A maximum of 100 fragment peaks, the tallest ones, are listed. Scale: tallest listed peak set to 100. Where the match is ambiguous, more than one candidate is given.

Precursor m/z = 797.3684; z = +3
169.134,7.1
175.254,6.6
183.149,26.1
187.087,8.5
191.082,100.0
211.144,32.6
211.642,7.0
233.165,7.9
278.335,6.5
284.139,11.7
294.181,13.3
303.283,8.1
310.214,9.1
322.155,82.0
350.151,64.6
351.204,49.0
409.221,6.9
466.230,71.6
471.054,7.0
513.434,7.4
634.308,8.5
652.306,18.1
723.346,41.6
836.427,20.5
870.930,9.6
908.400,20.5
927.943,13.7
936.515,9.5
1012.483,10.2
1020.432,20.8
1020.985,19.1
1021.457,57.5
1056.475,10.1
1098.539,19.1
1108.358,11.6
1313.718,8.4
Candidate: YWWDANDDKVNFIAWN(+0.98)GFK (90%)
Chemical formula: C115H148N26O31 | Monoisotopic mass: 2389.0804 Da | Mass error: +1.2 ppm | Backbone bonds with an ion: 8 of 18 | Precursor neutral mass: 2389.083 Da | Residues whose order the peaks leave open: Y1-W2, D4-F12, F18-K19
Fragment assignments: y2 at 294.18 | y3 at 351.20 | y4 at 466.23 | y5 at 652.31 | y6 at 723.35 | y7 at 836.43 | y16^2 at 927.94 | y17^2 at 1020.99 | b2 at 350.15 | b16^2 at 1020.43 | y17-NH3^2 at 1012.48 | a2 at 322.16

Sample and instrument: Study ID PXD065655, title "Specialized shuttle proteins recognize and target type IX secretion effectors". This one is from Flavobacterium johnsoniae. The sample: strain: CJ1827 (streptomycin-resistant derivative of ATCC 17061); material: cell lysate; medium: Casitone Yeast Extract (CYE); extract: anti-GFP co-immunoprecipitation after DSSO cross-linking. Protease: trypsin. Acquisition was done on Q Exactive Plus. The software merged each recognised isotope cluster into one peak at charge 1.